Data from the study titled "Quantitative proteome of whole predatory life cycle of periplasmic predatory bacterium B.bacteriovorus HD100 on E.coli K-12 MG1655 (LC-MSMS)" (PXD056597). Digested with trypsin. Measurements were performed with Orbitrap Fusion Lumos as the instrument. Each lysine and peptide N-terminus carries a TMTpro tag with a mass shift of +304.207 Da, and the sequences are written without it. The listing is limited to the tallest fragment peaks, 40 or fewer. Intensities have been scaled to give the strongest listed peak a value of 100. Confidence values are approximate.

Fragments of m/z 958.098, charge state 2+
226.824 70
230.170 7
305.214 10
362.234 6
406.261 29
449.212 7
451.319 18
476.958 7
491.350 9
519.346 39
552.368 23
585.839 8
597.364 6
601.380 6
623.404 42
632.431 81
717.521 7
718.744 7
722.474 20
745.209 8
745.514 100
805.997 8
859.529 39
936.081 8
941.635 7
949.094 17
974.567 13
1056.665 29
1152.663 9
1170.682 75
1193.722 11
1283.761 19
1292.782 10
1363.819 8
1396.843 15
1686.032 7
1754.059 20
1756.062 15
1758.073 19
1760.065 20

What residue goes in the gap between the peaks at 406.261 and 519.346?
Spacing 113.085 -> leucine or isoleucine (L/I), residue mass 113.084.

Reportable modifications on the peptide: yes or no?
No modification to report.

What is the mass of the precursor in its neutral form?
The calculation (m/z − 1.00728) × 2 returns 1914.181 Da.

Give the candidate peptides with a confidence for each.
{"TILLPVDHVATK": 0.99}

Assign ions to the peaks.
b4+ = 745.51, b3+ = 632.43, y8+ = 1170.68, y3+ = 623.40, b2+ = 519.35, y5+ = 859.53, b1+ = 406.26, b7+ = 1056.67, y2+ = 552.37, y4+ = 722.47, y9+ = 1283.76, y1+ = 451.32, prec-H2O++ = 949.09, y10+ = 1396.84, y6+ = 974.57, b8+ = 1193.72, b9+ = 1292.78, intact tag = 305.21, y8-H2O+ = 1152.66, a2+ = 491.35, b10+ = 1363.82, y8++ = 585.84, b6+ = 941.64, a4+ = 717.52, int. PVDH = 449.21, b8++ = 597.36

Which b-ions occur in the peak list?
b1, b2, b3, b4, b6, b7, b8, b9 and b10.

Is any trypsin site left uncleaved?
None present.

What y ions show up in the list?
y1, y2, y3, y4, y5, y6, y8, y9 and y10.